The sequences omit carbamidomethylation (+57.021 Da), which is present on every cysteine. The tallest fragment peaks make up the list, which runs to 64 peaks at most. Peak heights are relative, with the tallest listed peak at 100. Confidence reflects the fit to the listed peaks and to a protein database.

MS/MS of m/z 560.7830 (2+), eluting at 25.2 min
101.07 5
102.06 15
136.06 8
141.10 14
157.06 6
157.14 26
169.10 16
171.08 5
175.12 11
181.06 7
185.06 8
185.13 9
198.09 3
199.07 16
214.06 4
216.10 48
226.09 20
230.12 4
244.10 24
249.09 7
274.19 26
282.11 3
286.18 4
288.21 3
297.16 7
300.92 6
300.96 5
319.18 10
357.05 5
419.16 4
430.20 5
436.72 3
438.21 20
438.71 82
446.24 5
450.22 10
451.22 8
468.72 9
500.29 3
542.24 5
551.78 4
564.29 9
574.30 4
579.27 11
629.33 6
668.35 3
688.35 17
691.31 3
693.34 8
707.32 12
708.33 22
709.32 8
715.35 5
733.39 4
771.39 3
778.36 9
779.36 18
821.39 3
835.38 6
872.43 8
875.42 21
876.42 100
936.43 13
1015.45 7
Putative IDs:
1. AITM(ox)NQGDVR [99%]
PTMs: oxidation on M4; Elemental formula: C44H77N15O17S; Precursor mass error: +15.3 ppm; Matched intensity: 20%; Bond coverage: 7 of 9; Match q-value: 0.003
Annotated peaks:
101.07 5 immonium Q
102.06 15 n/a
136.06 8 n/a
141.10 14 n/a
157.06 6 n/a
157.14 26 a2
169.10 16 n/a
171.08 5 n/a
175.12 11 y1
181.06 7 n/a
185.06 8 n/a
185.13 9 b2
198.09 3 n/a
199.07 16 n/a
214.06 4 n/a
216.10 48 n/a
226.09 20 n/a
230.12 4 n/a
244.10 24 n/a
249.09 7 n/a
274.19 26 y2
282.11 3 n/a
286.18 4 b3
288.21 3 n/a
297.16 7 n/a
300.92 6 n/a
300.96 5 n/a
319.18 10 n/a
357.05 5 n/a
419.16 4 n/a
430.20 5 n/a
436.72 3 y8-CH4SO++
438.21 20 n/a
438.71 82 n/a
446.24 5 y4
450.22 10 n/a
451.22 8 n/a
468.72 9 y8++
500.29 3 n/a
542.24 5 n/a
551.78 4 parent-H2O++
564.29 9 n/a
574.30 4 y5
579.27 11 n/a
629.33 6 n/a
668.35 3 n/a
688.35 17 y6
691.31 3 n/a
693.34 8 n/a
707.32 12 n/a
708.33 22 n/a
709.32 8 n/a
715.35 5 n/a
733.39 4 n/a
771.39 3 y7-CH4SO
778.36 9 n/a
779.36 18 n/a
821.39 3 n/a
835.38 6 y7
872.43 8 y8-CH4SO
875.42 21 n/a
876.42 100 n/a
936.43 13 y8
1015.45 7 n/a

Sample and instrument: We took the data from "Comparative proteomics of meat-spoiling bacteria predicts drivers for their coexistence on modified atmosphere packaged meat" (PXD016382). Conditions of this sample: material: bacterial cells; medium: meat simulation medium; time: exponential growth phase. Digestion of the proteins employed trypsin. Note that the data were acquired on Q Exactive HF-X with HCD fragmentation.